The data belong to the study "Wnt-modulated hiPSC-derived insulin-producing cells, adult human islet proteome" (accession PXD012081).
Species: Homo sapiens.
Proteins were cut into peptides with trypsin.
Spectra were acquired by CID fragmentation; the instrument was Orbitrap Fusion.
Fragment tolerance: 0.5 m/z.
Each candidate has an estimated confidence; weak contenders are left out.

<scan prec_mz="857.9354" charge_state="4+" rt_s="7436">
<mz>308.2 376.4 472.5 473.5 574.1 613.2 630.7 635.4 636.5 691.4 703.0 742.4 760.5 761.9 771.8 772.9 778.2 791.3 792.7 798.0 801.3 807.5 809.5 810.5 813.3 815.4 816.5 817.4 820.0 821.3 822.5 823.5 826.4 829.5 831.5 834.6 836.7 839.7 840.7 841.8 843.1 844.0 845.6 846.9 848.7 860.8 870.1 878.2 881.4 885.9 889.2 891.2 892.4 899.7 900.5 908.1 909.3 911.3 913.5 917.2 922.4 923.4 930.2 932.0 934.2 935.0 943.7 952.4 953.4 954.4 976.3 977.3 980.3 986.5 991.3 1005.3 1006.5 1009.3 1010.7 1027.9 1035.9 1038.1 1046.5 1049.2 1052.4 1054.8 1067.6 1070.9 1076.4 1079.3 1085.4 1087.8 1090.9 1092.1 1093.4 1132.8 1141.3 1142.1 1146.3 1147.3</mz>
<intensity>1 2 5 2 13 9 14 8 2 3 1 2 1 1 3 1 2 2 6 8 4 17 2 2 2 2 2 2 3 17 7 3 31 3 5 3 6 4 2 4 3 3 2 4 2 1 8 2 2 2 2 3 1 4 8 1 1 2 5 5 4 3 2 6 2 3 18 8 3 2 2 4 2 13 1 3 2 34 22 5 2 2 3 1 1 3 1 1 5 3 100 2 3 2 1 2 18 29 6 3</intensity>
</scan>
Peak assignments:
635.4 → y5
821.3 → y6 +W
952.4 → y7 +M
1009.3 → y8 +G
574.1 → y9²⁺ +H
922.4 → y16²⁺
844.0 → b14²⁺
900.5 → b15²⁺ +I
943.7 → b16²⁺ +S
1142.1 → b20²⁺
807.5 → b21³⁺ +H
826.4 → b22³⁺ +G
870.1 → b23³⁺ +M
986.5 → b25³⁺ +WY
630.7 → b10²⁺ or y10²⁺
1085.4 → y19²⁺ or b19²⁺
636.5 → y5+i
822.5 → y6+i
953.4 → y7+i
Suggested sequence: [+229.1629]-SGSTESLN[+0.9840]PRPQTTISPADLHGMWYPTVR - 65%; [+229.1629]-SGSTESLNPRPQ[+0.9840]TTISPADLHGMWYPTVR - 10%; [+229.1629]-SGSTESLNPRPQTTISPADLHGMWYPTVR isolated at M+1 - 10%
Protein match: Conserved oligomeric Golgi complex subunit 3 (COG3, Q96JB2) | Residues: 531-559 | Organism: Homo sapiens | Measured neutral mass: 3427.712 Da